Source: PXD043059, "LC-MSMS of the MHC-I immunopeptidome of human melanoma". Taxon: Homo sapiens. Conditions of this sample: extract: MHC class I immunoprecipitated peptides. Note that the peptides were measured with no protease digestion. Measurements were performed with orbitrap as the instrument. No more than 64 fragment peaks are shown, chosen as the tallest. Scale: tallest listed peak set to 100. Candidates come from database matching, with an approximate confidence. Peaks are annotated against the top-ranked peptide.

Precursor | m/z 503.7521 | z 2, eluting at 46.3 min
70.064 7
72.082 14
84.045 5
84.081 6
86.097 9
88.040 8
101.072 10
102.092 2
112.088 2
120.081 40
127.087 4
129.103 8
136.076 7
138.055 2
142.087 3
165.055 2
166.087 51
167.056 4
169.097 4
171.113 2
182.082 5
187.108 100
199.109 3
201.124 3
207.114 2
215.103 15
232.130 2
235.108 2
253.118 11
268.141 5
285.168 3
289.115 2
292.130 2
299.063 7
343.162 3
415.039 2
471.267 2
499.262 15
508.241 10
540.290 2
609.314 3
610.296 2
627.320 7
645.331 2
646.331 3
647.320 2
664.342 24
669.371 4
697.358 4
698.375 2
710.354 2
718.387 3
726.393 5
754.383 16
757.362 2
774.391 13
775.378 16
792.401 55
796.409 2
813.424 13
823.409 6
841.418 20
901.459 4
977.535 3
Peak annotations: immonium P at 70.064, immonium V at 72.082, immonium Q-NH3 at 84.045, a1 at 88.040, immonium Q at 101.072, immonium R-NH3 at 112.088, immonium F at 120.081, y1 at 166.087, internal PT-CO at 171.113, a2 at 187.108, internal PT at 199.109, b2 at 215.103, y2-H2O at 235.108, y2 at 253.118, internal QR at 285.168, y3-H2O at 292.130, b3 at 343.162, a4 at 471.267, b4 at 499.262, y5 at 508.241, y6-H2O at 646.331, y6-NH3 at 647.320, y6 at 664.342, a6 at 669.371, b6 at 697.358, a7 at 726.393, b7 at 754.383, y7-H2O at 774.391, y7-NH3 at 775.378, y7 at 792.401, a8 at 813.424, b8-H2O at 823.409, b8 at 841.418
Top candidate: DVQRPTGSF [very high]
Formula: C43H67N13O15
Theoretical neutral mass: 1005.4880 Da
Mass error: +1.7 ppm
Explained intensity: 81%
Cleavages seen: 6 of 8
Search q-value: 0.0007
Species: Homo sapiens
Order not fixed by the main ion series: D1-V2, P5-T6